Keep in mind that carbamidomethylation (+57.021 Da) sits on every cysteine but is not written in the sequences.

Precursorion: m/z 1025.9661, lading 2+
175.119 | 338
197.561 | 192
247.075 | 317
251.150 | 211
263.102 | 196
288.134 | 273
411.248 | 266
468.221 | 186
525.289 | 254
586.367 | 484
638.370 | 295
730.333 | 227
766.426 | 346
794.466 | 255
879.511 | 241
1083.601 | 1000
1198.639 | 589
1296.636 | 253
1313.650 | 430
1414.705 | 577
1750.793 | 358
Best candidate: MDFDQTDN(deam)GFLQLNHVR
Probability correct: 99%
Theoretical neutral mass: 2049.9214 Da; Bonds covered: 11 of 16; From protein: Peroxisomal acyl-coenzyme A oxidase 2 (ACOX2, Q99424); Residues: 245-261; Precursor neutral mass: 2049.918 Da
What each peak is: 1083.601: y9+ | 1198.639: y10+ | 1414.705: y12+ | 1313.650: y11+ | 766.426: y6+ | 175.119: y1+ | 247.075: b2+ | 638.370: y5+ | 411.248: y3+ | 525.289: y4+ | 1296.636: y11-NH3+ | 879.511: y7+ | 263.102: internal DF

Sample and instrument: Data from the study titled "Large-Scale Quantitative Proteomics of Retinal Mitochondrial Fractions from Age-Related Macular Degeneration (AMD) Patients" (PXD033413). Biological source: Homo sapiens. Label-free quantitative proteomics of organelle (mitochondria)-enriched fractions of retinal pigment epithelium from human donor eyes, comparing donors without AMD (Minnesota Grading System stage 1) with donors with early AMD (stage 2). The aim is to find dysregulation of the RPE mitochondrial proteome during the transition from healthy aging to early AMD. Enzymatic digestion was performed using trypsin. For these measurements the instrument was Orbitrap Fusion Lumos.